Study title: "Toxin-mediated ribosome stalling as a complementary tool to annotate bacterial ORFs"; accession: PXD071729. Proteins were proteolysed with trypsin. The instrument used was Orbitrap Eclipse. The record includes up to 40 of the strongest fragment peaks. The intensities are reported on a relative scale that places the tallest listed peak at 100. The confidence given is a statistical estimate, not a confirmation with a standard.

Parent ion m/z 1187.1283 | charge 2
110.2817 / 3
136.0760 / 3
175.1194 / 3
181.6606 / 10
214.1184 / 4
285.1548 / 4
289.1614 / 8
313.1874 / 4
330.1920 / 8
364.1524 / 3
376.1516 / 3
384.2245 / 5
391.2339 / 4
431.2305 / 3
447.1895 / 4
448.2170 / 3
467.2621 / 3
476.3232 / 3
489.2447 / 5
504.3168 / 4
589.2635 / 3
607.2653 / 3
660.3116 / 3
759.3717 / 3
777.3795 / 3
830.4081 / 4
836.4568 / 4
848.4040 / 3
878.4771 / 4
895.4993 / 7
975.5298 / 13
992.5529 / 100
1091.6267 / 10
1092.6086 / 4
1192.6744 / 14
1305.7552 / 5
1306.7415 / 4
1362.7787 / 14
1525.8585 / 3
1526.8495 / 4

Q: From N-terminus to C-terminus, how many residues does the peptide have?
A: 23 residues.

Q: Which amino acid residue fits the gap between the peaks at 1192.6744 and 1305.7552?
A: The gap equals 113.0808 and corresponds to leucine or isoleucine (L/I), which has a residue mass of 113.0841.

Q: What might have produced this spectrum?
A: VAAAAYETAYGLTVPPPVIAENR [firm]

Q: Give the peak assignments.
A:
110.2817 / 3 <?>
136.0760 / 3 <Y immonium>
175.1194 / 3 <y1>
181.6606 / 10 <?>
214.1184 / 4 <int AAA>
285.1548 / 4 <int AAAA>
289.1614 / 8 <y2>
313.1874 / 4 <b4>
330.1920 / 8 <?>
364.1524 / 3 <int AYE>
376.1516 / 3 <?>
384.2245 / 5 <b5>
391.2339 / 4 <int VPPP>
431.2305 / 3 <?>
447.1895 / 4 <?>
448.2170 / 3 <?>
467.2621 / 3 <?>
476.3232 / 3 <?>
489.2447 / 5 <y4>
504.3168 / 4 <int PPPVI>
589.2635 / 3 <?>
607.2653 / 3 <?>
660.3116 / 3 <?>
759.3717 / 3 <b8-18>
777.3795 / 3 <b8>
830.4081 / 4 <b9-18>
836.4568 / 4 <?>
848.4040 / 3 <?>
878.4771 / 4 <y8-17>
895.4993 / 7 <y8>
975.5298 / 13 <y9-17>
992.5529 / 100 <y9>
1091.6267 / 10 <y10>
1092.6086 / 4 <?>
1192.6744 / 14 <y11>
1305.7552 / 5 <y12>
1306.7415 / 4 <?>
1362.7787 / 14 <y13>
1525.8585 / 3 <y14>
1526.8495 / 4 <y14 isotope>

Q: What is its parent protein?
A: PPE family protein PPE18 (PPE18, L7N675), residues 93 to 115 (other genes whose proteins hold it: 1).

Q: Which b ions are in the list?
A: b4, b5 and b8.

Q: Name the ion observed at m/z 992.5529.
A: The peak at m/z 992.5529 is the ion y9, which here means the last 9 residues (PPPVIAENR), charge 1+.

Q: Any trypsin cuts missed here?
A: Missed sites: 0.